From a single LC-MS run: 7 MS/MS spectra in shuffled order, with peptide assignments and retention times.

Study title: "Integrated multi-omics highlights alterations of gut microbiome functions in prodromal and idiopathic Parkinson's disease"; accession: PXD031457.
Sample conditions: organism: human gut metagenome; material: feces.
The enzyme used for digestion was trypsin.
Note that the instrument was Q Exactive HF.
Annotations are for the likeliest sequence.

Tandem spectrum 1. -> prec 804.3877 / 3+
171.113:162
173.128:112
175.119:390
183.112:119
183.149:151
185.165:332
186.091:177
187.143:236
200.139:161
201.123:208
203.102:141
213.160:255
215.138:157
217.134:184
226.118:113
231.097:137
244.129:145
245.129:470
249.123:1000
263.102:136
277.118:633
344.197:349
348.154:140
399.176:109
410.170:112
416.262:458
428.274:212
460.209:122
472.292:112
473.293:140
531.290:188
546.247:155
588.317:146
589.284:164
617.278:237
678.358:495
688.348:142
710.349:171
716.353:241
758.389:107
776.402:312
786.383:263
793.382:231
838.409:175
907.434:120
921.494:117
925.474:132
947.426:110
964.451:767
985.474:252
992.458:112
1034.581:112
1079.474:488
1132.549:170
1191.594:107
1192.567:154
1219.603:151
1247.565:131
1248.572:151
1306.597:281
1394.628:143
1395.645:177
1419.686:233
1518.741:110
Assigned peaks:
  175.119 y1 +R
  416.262 y3 +QI
  531.290 y4 +D
  678.358 y5 +F
  793.382 y6 +D
  907.434 y7 +N
  964.451 y8 +G
  1079.474 y9 +D
  1192.567 y10 +I
  1306.597 y11 +N
  1419.686 y12 +I
  710.349 y12++
  1518.741 y13 +V
  1132.549 y19++
  277.118 b2 +FE
  348.154 b3 +A
  992.458 b8
  1219.603 b10 +IN
  947.426 y8-NH3
  249.123 a2
  1191.594 a10
  185.165 internal-VI-CO
  213.160 internal-VI
  263.102 internal-DF
  399.176 internal-NFH
  546.247 internal-FNFH
Best hit: FEAFNFHVINIDGNDFDQIR, secure, 99%
RT: 114.4 min

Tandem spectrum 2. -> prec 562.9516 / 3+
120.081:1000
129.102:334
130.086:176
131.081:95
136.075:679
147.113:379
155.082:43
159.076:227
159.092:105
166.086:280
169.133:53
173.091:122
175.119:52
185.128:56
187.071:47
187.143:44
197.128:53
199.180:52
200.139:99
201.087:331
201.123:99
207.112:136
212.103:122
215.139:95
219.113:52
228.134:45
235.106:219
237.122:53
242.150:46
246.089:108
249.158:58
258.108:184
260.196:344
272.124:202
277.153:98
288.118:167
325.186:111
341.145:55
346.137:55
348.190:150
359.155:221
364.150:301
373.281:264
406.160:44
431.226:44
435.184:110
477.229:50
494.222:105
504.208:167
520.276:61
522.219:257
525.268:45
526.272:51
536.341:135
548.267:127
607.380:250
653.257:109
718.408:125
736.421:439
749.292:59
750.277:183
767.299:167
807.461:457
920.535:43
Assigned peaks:
  147.113 y1 +K
  260.196 y2 +L
  373.281 y3 +L
  187.143 y3++
  536.341 y4 +Y
  607.380 y5 +A
  736.421 y6 +E
  807.461 y7 +A
  920.535 y8 +L
  159.076 b2 +TG
  288.118 b3 +E
  359.155 b4 +A
  522.219 b5 +Y
  653.257 b6 +M
  767.299 b7 +N
  129.102 y1-H2O
  130.086 y1-NH3
  718.408 y6-H2O
  341.145 b4-H2O
  504.208 b5-H2O
  749.292 b7-H2O
  750.277 b7-NH3
  131.081 a2
  494.222 a5
  173.091 internal-EA-CO
  185.128 internal-LA
  187.071 internal-GE
  200.139 internal-NL-CO
  201.087 internal-EA
  207.112 internal-AY-CO
  228.134 internal-NL
  235.106 internal-AY
  246.089 internal-MN
  249.158 internal-YL-CO
  258.108 internal-GEA
  272.124 internal-AEA
  277.153 internal-YL
  346.137 internal-EAY-H2O
  348.190 internal-AYL
  364.150 internal-EAY
  435.184 internal-AEAY
  477.229 internal-EAYL
  136.075 Y immonium
Best hit: TGEAYMNLAEAYLLK, secure, 99%
RT: 113.4 min

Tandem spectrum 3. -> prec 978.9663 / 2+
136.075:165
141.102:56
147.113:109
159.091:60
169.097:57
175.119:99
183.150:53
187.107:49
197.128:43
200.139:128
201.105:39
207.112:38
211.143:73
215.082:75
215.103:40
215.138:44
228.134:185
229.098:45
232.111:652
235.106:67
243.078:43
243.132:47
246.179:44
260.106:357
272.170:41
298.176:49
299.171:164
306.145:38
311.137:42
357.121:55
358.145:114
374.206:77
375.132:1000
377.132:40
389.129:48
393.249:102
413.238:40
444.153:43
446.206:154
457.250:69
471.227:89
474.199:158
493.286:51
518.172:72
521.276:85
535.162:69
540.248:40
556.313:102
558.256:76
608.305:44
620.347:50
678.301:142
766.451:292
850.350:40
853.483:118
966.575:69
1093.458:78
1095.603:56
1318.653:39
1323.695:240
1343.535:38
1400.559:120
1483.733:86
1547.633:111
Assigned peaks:
  147.113 y1 +K
  246.179 y2 +V
  393.249 y3 +F
  556.313 y4 +Y
  766.451 y6 +PL
  853.483 y7 +S
  966.575 y8 +L
  1095.603 y9 +E
  1323.695 y11 +PM
  1483.733 y12 +C[Carbamidomethyl]
  260.106 b2 +C[Carbamidomethyl]V
  375.132 b3 +D
  474.199 b4 +V
  357.121 b3-H2O
  232.111 a2
  446.206 a4
  183.150 internal-PL-CO
  187.107 internal-VD-CO
  201.105 internal-PM-CO
  211.143 internal-PL
  215.103 internal-VD
  215.138 internal-EL-CO
  229.098 internal-PM
  243.132 internal-EL
  298.176 internal-LSP
  311.137 internal-YF
  358.145 internal-PME
  374.206 internal-PLY
  389.129 internal-C[Carbamidomethyl]PM
  471.227 internal-PMEL
  518.172 internal-C[Carbamidomethyl]PME
  521.276 internal-PLYF
  558.256 internal-PMELS
  620.347 internal-PLYFV
  136.075 Y immonium
Best hit: C[Carbamidomethyl]VDVC[Carbamidomethyl]PMELSPLYFVK, secure, 99%
RT: 116.2 min

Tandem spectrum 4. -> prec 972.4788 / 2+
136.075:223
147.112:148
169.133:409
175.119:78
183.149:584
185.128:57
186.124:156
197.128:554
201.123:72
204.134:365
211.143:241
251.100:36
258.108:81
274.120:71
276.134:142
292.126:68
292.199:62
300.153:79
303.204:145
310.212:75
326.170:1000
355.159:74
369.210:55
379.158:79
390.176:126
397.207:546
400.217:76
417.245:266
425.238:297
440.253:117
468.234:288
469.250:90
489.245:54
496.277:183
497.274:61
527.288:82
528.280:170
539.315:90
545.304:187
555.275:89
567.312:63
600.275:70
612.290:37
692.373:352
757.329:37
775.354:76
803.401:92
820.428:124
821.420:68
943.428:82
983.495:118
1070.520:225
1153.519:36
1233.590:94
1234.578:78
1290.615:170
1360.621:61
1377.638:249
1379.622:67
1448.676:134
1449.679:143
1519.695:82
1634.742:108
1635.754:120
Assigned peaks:
  147.112 y1 +K
  204.134 y2 +G
  303.204 y3 +V
  417.245 y4 +N
  545.304 y5 +Q
  692.373 y6 +F
  820.428 y7 +Q
  983.495 y8 +Y
  1070.520 y9 +S
  1233.590 y10 +Y
  1290.615 y11 +G
  1377.638 y12 +S
  1448.676 y13 +A
  1634.742 y15 +DA
  197.128 b2 +VP
  310.212 b3 +I
  425.238 b4 +D
  496.277 b5 +A
  567.312 b6 +A
  186.124 y2-H2O
  400.217 y4-NH3
  528.280 y5-NH3
  803.401 y7-NH3
  1360.621 y12-NH3
  292.199 b3-H2O
  1234.578 b12-H2O
  169.133 a2
  539.315 a6
  183.149 internal-PI-CO
  211.143 internal-PI
  251.100 internal-YS
  258.108 internal-DAA
  276.134 internal-QF
  292.126 internal-YQ
  300.153 internal-IDA
  326.170 internal-PID
  379.158 internal-SYQ
  390.176 internal-FQN
  397.207 internal-PIDA
  489.245 internal-FQNV
  555.275 internal-PIDAAS
  136.075 Y immonium
  1449.679 y13 13C
  1635.754 y15 13C
Best hit: VPIDAASGYSYQFQNVGK, secure, 99%
RT: 79.4 min

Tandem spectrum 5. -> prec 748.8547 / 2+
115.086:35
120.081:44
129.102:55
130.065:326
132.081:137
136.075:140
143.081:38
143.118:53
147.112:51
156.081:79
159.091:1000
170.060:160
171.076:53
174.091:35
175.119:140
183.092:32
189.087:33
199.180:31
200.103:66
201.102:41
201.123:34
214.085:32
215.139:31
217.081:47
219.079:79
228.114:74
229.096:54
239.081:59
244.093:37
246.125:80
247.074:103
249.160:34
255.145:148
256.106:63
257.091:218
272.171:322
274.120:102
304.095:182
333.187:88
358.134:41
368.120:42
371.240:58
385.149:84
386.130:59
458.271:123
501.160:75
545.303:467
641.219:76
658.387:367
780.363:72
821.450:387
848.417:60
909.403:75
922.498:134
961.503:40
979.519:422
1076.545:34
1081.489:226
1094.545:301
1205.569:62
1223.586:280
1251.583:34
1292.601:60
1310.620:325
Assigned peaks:
  175.119 y1 +R
  272.171 y2 +P
  371.240 y3 +V
  458.271 y4 +S
  545.303 y5 +S
  658.387 y6 +L
  821.450 y7 +Y
  922.498 y8 +T
  979.519 y9 +G
  1094.545 y10 +D
  1223.586 y11 +E
  1310.620 y12 +S
  274.120 b2 +WS
  255.145 y2-NH3
  961.503 y9-H2O
  1076.545 y10-H2O
  1205.569 y11-H2O
  1292.601 y12-H2O
  256.106 b2-H2O
  385.149 b3-H2O
  246.125 a2
  189.087 internal-SE-CO
  201.123 internal-LS
  217.081 internal-SE
  136.075 Y immonium
  159.091 W immonium
Best hit: WSEDGTYLSSVPR, secure, 99%
RT: 72.4 min

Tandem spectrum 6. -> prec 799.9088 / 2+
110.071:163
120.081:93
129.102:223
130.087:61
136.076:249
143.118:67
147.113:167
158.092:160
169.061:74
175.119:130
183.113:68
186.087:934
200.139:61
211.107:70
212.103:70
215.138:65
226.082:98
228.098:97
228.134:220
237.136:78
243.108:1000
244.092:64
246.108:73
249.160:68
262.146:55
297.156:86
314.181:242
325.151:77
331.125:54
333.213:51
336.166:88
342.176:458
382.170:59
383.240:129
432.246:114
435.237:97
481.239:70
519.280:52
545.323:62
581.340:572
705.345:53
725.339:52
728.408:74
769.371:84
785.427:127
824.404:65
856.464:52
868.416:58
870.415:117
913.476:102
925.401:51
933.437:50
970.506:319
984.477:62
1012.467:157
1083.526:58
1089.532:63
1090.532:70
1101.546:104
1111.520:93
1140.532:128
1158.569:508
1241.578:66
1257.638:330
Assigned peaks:
  147.113 y1 +K
  383.240 y3 +HV
  581.340 y5 +PT
  728.408 y6 +F
  785.427 y7 +G
  856.464 y8 +A
  970.506 y10 +GG
  1101.546 y11 +M
  1158.569 y12 +G
  1257.638 y13 +V
  186.087 b2 +NA
  243.108 b3 +G
  342.176 b4 +V
  129.102 y1-H2O
  130.087 y1-NH3
  169.061 b2-NH3
  226.082 b3-NH3
  325.151 b4-NH3
  481.239 b6-NH3
  725.339 b9-H2O
  158.092 a2
  314.181 a4
  228.134 internal-AGV
  237.136 internal-HV
  336.166 internal-PTH
  435.237 internal-PTHV
  110.071 H immonium
  120.081 F immonium
Best hit: NAGVVGMGGAGFPTHVK, secure, 99%
RT: 65.9 min

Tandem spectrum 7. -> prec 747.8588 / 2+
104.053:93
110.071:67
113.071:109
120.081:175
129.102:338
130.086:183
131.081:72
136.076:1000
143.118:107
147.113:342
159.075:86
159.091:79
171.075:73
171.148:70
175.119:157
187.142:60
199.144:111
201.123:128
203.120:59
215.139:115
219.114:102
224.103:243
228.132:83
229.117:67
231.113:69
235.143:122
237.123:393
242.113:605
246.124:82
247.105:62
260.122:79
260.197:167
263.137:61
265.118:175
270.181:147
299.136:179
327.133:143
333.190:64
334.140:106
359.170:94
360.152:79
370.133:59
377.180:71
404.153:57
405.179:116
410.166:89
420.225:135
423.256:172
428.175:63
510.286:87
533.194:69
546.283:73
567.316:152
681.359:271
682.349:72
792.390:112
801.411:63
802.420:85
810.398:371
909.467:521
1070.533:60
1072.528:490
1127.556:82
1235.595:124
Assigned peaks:
  147.113 y1 +K
  260.197 y2 +L
  423.256 y3 +Y
  510.286 y4 +S
  567.316 y5 +G
  681.359 y6 +N
  810.398 y7 +E
  909.467 y8 +V
  1072.528 y9 +Y
  1235.595 y10 +Y
  159.075 b2 +AS
  260.122 b3 +T
  129.102 y1-H2O
  130.086 y1-NH3
  792.390 y7-H2O
  242.113 b3-H2O
  405.179 b4-H2O
  131.081 a2
  201.123 internal-VE-CO
  229.117 internal-VE
  235.143 internal-YV-CO
  237.123 internal-TY-CO
  247.105 internal-TY-H2O
  263.137 internal-YV
  265.118 internal-TY
  299.136 internal-YY-CO
  327.133 internal-YY
  136.076 Y immonium
Best hit: ASTYYVENGSYLK, secure, 99%
RT: 60.8 min